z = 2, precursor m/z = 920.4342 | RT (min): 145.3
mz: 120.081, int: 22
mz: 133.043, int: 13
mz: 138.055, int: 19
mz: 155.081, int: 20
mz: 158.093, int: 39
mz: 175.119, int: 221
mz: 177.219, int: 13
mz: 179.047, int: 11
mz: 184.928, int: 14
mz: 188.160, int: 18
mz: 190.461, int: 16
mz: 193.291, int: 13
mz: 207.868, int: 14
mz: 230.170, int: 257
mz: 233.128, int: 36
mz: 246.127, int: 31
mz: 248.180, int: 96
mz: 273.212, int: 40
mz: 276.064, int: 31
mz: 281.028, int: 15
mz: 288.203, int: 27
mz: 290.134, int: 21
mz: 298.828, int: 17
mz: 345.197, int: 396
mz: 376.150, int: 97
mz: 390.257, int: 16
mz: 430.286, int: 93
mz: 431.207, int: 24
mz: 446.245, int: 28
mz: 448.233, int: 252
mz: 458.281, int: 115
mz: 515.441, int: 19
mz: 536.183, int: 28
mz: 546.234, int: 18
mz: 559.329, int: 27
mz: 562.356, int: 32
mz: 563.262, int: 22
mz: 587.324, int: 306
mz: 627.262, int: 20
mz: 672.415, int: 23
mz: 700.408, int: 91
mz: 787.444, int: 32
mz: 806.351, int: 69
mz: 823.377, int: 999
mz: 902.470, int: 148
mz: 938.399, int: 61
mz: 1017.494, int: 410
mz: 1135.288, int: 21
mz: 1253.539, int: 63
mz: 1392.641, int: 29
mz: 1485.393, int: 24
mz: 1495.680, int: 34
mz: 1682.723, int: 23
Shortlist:
1. (tmt)-DIELSDDPYDC(cam)IR	99%
PTMs: a TMT 6/10/11-plex tag on the N-terminus and carbamidomethylation on C11
Formula: C75[13C]4H123N18[15N]O29S
Theoretical neutral mass: 1838.8559 Da
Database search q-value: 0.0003
Neutral mass: 1838.854 Da
Annotation: 133.043 is C(cam) immonium; 158.093 is y1-NH3; 175.119 is y1; 230.170 is intact tag; 276.064 is int(DC(cam)); 288.203 is y2; 345.197 is b1; 376.150 is int(DPY); 430.286 is a2; 431.207 is y3-NH3; 448.233 is y3; 458.281 is b2; 536.183 is int(PYDC(cam)); 546.234 is y4-NH3; 559.329 is a3; 563.262 is y4; 587.324 is b3; 672.415 is a4; 700.408 is b4; 787.444 is b5; 806.351 is y6-NH3; 823.377 is y6; 902.470 is b6; 938.399 is y7; 1017.494 is b7; 1253.539 is y10; 1392.641 is b10; 1495.680 is y12

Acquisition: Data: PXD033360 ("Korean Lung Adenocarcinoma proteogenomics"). The sample was prepared from Homo sapiens. Sample details: material: lung tissue; clinical group: never-smoker lung adenocarcinoma without EGFR or ALK alteration; extract: tryptic peptides, high-pH reversed-phase fraction, global proteome; fraction: 6. Protease for the digest: trypsin. The instrument in this experiment was Q Exactive; ions were fragmented by HCD.